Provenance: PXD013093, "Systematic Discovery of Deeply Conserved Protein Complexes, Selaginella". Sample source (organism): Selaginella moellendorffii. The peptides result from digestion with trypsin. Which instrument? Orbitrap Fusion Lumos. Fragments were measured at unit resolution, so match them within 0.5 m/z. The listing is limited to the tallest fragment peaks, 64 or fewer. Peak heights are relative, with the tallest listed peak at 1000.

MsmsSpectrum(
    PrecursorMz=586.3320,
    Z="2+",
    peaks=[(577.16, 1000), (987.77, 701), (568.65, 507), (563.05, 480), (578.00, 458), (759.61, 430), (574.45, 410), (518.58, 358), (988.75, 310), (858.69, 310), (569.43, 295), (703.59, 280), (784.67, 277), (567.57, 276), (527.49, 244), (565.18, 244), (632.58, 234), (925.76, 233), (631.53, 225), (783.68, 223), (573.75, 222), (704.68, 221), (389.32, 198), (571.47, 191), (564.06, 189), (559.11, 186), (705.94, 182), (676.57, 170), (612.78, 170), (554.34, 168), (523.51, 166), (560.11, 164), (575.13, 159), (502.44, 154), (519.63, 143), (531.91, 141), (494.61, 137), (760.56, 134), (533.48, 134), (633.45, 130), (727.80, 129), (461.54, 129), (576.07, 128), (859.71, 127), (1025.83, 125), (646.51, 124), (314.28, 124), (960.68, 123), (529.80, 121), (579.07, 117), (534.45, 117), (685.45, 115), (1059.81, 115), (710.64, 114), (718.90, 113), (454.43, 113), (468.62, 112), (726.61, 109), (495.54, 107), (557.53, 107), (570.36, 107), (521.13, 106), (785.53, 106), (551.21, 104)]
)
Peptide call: IAEVQEIIEK [confident, 99%]
Formula: C52H90N12O18; Error: -0.1 ppm; Matched intensity: 31%; Bonds covered: 6 of 9; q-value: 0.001; Source protein: Lipoxygenase (SELMODRAFT_437605, D8QNB6); Observed mass: 1170.649 Da; Order taken from the database: I1-A2, I8-K10
Ions assigned:
- p-H2O++, 577.16
- y8, 987.77
- y6, 759.61
- y8 isotope, 988.75
- y7, 858.69
- y5, 631.53
- b7, 783.68
- y3, 389.32
- b5-H2O, 523.51
- y4, 502.44
- y8++, 494.61
- y6 isotope, 760.56
- y7 isotope, 859.71
- b3, 314.28